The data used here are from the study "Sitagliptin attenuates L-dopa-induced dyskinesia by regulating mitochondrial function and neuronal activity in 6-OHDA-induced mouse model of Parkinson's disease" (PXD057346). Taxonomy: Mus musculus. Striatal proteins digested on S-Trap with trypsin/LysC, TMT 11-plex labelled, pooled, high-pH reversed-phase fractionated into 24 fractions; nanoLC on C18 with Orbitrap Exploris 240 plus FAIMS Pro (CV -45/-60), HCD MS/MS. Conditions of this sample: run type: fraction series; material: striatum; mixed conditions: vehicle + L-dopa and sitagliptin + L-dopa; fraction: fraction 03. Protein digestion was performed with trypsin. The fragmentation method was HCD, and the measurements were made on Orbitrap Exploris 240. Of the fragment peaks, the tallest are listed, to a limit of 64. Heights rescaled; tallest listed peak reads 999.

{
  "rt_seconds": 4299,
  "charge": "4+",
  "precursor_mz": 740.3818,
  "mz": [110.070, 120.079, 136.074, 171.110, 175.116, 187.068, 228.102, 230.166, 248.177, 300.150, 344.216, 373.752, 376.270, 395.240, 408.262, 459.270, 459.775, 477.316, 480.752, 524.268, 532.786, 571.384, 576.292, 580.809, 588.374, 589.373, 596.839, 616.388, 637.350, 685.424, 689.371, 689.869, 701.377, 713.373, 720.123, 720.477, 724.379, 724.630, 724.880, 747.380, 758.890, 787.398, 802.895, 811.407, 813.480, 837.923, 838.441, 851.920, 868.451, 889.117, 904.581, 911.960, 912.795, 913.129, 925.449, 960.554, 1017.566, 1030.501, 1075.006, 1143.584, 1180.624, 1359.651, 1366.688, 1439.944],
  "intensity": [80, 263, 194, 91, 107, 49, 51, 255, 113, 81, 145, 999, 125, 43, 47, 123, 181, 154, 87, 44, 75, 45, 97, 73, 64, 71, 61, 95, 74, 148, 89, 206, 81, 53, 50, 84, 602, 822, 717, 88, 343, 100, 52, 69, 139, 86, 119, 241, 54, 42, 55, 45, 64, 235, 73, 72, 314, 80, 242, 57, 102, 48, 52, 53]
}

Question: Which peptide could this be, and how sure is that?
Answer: [TMT6plex]-C[Carbamidomethyl]SVIRDSLLQDGEFTM[Oxidation]DLRTK[TMT6plex]
Estimated probability: 0.99

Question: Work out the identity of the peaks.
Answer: 373.752 = y4++, 724.630 = precursor-CH4SO++++ M+1, 724.880 = precursor-CH4SO++++ M+2, 724.379 = precursor-CH4SO++++, 758.890 = b11++, 120.079 = imm. F, 230.166 = whole tag, 851.920 = b13++, 477.316 = y2, 376.270 = y1, 787.398 = b12++, 576.292 = b3, 616.388 = y3-NH3, 689.371 = b4, 480.752 = b6++, 701.377 = b10++, 1030.501 = b7-NH3, 637.350 = b9++, 580.809 = b8++, 925.449 = b14++, 1143.584 = b8-NH3, 524.268 = b7++

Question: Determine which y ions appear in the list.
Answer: y1, y2 and y4.

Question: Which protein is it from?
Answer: Profilin-1 (Pfn1, P62962), residues 71 to 91.

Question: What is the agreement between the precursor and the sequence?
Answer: The calculated value is m/z 740.3912, and the resulting error is -12.7 ppm.

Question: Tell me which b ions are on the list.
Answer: b3, b4, b6, b7, b8, b9, b10, b11, b12, b13 and b14.